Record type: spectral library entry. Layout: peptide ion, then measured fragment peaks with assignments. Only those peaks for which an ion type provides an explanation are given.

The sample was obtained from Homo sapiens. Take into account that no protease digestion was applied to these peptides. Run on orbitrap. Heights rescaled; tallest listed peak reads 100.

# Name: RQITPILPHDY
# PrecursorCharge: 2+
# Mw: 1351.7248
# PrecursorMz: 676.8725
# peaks
110.072: 9 imm(H)
136.076: 8 imm(Y)
182.082: 3 y(1)+
207.125: 11 int. PH-CO
235.120: 27 int. PH
253.093: 4 int. HD
289.674: 1 b(5)-H2O++
297.109: 1 y(2)+
350.146: 16 int. PHD
398.249: 1 b(3)+
434.168: 12 y(3)+
499.302: 5 b(4)+
513.211: 6 y(4)-H2O+
531.220: 31 y(4)+
644.303: 1 y(5)+
681.442: 8 a(6)+
709.436: 26 b(6)+
794.525: 36 a(7)+
805.492: 3 b(7)-NH3+
822.519: 100 b(7)+
919.579: 1 b(8)+
1056.627: 4 b(9)+
1171.672: 6 b(10)+
END
ID confidence: confident

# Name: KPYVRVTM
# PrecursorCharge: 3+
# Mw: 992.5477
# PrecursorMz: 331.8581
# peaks
70.066: 25 imm(P)
74.061: 7 imm(T)
84.082: 100 imm(K-NH3)
101.108: 3 a(1)+
104.054: 26 imm(M)
136.076: 21 imm(Y)
150.059: 16 y(1)+
209.128: 3 b(2)-NH3+
226.155: 5 b(2)+
251.108: 2 y(2)+
314.187: 2 b(5)-NH3++
371.213: 2 b(3)-H2O+
389.219: 3 b(3)+
414.248: 1 b(7)-NH3++
419.243: 2 int. YVR
506.277: 2 y(4)+
516.293: 7 int. PYVR
615.365: 2 int. PYVRV
644.393: 6 b(5)+
716.410: 11 int. PYVRVT
826.486: 3 b(7)-H2O+
844.515: 3 b(7)+
993.551: 11 prec+
END
ID confidence: confident

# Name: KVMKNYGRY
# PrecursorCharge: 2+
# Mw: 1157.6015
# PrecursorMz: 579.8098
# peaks
84.082: 84 imm(K-NH3)
87.056: 2 imm(N)
101.108: 10 a(1)+
104.053: 4 imm(M)
136.076: 4 imm(Y)
182.081: 2 y(1)+
200.176: 3 a(2)+
210.161: 4 b(2)-H2O+
211.145: 5 b(2)-NH3+
228.171: 7 b(2)+
260.143: 7 int. MK
331.217: 2 a(3)+
341.201: 5 b(3)-H2O+
359.211: 4 b(3)+
395.205: 5 y(3)+
400.706: 3 y(6)++
558.270: 9 y(4)+
655.286: 3 y(5)-NH3+
672.307: 38 y(5)+
783.386: 2 y(6)-NH3+
800.407: 31 y(6)+
914.416: 5 y(7)-NH3+
931.444: 100 y(7)+
1030.516: 35 y(8)+
1158.612: 52 prec+
END
ID confidence: confident